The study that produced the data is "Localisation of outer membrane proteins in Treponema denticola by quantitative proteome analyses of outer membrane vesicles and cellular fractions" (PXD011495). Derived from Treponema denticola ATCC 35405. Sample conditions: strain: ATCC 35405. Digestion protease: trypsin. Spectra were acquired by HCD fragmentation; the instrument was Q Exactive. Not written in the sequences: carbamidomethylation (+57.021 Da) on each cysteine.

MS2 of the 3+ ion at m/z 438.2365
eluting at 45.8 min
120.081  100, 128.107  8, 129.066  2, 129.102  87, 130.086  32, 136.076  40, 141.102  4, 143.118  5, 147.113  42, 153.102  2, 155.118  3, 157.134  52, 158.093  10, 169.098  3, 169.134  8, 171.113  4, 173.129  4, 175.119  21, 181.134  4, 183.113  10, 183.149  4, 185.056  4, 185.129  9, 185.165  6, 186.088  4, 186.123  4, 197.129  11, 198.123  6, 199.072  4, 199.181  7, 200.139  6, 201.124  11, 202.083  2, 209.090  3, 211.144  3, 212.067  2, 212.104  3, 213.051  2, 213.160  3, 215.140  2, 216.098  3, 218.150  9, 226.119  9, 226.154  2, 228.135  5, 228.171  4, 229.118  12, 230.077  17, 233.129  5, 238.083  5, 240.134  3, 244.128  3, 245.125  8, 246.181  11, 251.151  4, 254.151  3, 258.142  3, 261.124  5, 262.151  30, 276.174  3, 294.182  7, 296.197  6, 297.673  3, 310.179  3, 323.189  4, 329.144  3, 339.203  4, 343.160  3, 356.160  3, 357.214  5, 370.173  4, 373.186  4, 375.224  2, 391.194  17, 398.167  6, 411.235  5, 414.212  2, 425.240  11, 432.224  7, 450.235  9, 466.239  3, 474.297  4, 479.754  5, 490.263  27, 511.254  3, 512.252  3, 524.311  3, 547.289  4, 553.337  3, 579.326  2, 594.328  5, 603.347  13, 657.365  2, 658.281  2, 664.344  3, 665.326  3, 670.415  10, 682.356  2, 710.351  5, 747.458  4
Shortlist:
* KFSSPYLVESR - 0.99
Formula: C60H93N15O18; Monoisotopic mass: 1311.6823 Da; Share of listed intensity explained: 33%; Bond coverage: 8 of 10; Protein: VWFA domain-containing protein (TDE_0841, Q73PF8); Precursor neutral mass: 1311.688 Da; Order not fixed by the main ion series: K1-F2
Annotation:
- y1 +R, 175.12
- y2 +S, 262.15
- y3 +E, 391.19
- y4 +V, 490.26
- y5 +L, 603.35
- b2 +KF, 276.17
- b4 +SS, 450.24
- b5 +P, 547.29
- b6 +Y, 710.35
- y1-NH3, 158.09
- y2-NH3, 245.13
- y3-H2O, 373.19
- a6, 682.36
- Imm-F, 120.08
- Imm-Y, 136.08